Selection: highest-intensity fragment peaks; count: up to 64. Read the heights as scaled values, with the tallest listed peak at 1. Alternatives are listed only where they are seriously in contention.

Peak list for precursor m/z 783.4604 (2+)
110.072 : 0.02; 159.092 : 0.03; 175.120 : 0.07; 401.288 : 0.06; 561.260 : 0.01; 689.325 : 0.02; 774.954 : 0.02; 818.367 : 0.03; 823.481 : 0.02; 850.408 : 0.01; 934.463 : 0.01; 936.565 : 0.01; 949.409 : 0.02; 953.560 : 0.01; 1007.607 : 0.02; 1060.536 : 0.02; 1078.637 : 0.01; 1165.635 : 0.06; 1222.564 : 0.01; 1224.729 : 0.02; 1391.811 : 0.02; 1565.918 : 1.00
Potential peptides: {"VGVNTAAIARPDLIR": "60%"}
Measured neutral mass: 1564.906 Da
Fragment assignments:
y1 175.120
y3 401.288
precursor-NH3^2 774.954
y7-NH3 823.481
y8-NH3 936.565
b10 953.560
y9-NH3 1007.607
y10-NH3 1078.637
b12 1165.635
b14 1391.811
precursor 1565.918

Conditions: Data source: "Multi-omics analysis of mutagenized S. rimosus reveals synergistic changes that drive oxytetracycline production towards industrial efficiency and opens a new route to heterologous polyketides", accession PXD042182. Organism: Streptomyces rimosus subsp. rimosus. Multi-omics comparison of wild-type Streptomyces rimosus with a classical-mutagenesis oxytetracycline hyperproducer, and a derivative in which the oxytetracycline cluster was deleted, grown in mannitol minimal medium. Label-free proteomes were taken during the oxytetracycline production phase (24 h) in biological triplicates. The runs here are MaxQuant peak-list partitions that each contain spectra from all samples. Conditions of this sample: material: cells. Digestion was done with trypsin. Spectrometer: Q Exactive HF. Fragments with a clear isotope pattern were recalculated as singly charged ions.